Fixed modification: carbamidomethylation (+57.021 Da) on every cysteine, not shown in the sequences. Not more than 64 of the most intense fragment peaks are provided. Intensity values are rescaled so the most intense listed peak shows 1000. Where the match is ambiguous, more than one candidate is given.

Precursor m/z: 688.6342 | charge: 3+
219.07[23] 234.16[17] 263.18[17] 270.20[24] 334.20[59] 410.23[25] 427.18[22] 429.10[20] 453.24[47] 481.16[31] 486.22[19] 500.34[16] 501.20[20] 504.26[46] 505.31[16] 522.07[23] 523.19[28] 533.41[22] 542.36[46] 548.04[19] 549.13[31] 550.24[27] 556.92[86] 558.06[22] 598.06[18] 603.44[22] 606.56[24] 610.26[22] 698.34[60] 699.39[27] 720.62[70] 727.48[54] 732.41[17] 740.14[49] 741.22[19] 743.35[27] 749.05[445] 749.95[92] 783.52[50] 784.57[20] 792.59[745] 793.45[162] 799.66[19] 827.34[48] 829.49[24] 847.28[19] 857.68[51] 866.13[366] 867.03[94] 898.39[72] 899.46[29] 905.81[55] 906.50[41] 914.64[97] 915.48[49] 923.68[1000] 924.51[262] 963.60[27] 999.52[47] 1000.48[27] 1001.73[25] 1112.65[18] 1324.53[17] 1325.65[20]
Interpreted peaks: 219.07 b2+ | 234.16 y2+ | 481.16 b4+ | 504.26 y5+ | 505.31 y5+ isotope | 533.41 b10++ | 556.92 y11++ | 698.34 y7+ | 699.39 y7+ isotope | 740.14 b7+ | 741.22 b7+ isotope | 749.05 y15++ | 792.59 y16++ | 827.34 y8+ | 866.13 y17++ | 898.39 y9+ | 899.46 y9+ isotope | 914.64 y18-H2O++ | 923.68 y18++ | 999.52 y10+ | 1000.48 y10+ isotope | 1112.65 y11+
Hits:
- AM(ox)DFSGDPDLTAEGHAQASK (99%)
Modified residues: oxidation on M2
Chemical formula: C85H130N24O34S
Theoretical neutral mass: 2062.8902 Da
Mass error: -4.6 ppm
Share of listed intensity explained: 65%
Bond coverage: 12 of 19
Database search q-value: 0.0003
Order taken from the database: A1-M2, G6-D7, P8-D9, G14-H15, A16-A18, S19-K20

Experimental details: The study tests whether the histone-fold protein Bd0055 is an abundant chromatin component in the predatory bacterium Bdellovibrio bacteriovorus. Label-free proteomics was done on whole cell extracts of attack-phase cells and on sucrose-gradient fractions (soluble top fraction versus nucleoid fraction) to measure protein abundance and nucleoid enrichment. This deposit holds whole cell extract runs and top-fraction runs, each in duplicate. Recorded for this sample: organism: Bdellovibrio bacteriovorus; material: cells; extract: sucrose gradient top fraction (soluble cytosolic proteins); method: LTQ Orbitrap Velos, CID, 120 min stepped gradient. Proteolysis: trypsin. The fragmentation method was CID. The fragment scans are low resolution (about ±0.5 m/z).